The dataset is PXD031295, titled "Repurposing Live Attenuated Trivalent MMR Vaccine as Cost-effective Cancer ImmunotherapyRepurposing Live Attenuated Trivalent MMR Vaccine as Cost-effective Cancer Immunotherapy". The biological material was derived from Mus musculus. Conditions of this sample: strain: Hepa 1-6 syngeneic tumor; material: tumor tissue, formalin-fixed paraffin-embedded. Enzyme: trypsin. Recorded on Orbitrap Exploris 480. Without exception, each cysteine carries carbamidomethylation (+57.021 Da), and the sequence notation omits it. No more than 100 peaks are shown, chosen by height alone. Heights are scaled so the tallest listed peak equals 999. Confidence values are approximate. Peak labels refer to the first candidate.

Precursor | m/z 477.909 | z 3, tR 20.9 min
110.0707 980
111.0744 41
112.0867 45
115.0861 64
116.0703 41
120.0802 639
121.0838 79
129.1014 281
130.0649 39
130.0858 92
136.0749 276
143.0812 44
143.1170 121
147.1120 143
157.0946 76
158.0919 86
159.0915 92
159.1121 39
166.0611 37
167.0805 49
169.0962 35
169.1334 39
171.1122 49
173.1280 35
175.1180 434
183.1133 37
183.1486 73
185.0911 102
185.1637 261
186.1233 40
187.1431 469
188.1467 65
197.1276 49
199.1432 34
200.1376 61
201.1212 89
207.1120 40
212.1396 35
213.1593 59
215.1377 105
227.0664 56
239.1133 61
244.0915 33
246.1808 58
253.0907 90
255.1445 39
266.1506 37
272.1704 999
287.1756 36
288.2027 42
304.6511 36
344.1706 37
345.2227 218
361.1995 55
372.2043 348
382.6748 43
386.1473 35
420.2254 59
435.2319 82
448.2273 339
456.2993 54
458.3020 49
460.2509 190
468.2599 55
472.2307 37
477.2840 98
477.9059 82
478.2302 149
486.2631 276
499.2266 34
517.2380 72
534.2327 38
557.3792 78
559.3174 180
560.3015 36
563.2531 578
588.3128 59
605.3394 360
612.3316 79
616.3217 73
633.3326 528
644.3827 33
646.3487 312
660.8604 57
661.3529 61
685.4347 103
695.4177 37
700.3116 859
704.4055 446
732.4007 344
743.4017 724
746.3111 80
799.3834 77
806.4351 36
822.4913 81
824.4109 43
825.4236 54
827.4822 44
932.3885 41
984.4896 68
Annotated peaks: y1 (175.1180), y2 (361.1995), y3 (448.2273), y4 (563.2531), y5 (700.3116), y6 (799.3834), y8++ (517.2380), b4 (486.2631), b5 (633.3326), b6 (732.4007), b7++ (435.2319), b8 (984.4896), y1-NH3 (158.0919), y2-NH3 (344.1706), a5 (605.3394), a6 (704.4055), parent-NH3+++ (472.2307), parent+++ (477.9059), imm H (110.0707), imm R-NH3 (112.0867), imm F (120.0802), imm W (159.0915), imm H iso1 (111.0744), imm F iso1 (121.0838)
Match: RLESFVHDSWR
Certainty: near certain
Modifications: none
Calculated mass: 1430.7055 Da
Matched intensity: 45%
Cleavages seen: 8 of 10
Protein match: Large ribosomal subunit protein uL30-like 1 (Rpl7l1, Q9D8M4)
Position in protein: 51-61
Taxon: Mus musculus
Neutral mass: 1430.705 Da
Order taken from the database: R1-E3
Probably mixed in: LPCQLHQVIVAR (3+), giving y3 (345.2227), b4 (499.2266), y6 (685.4347), y7 (822.4913)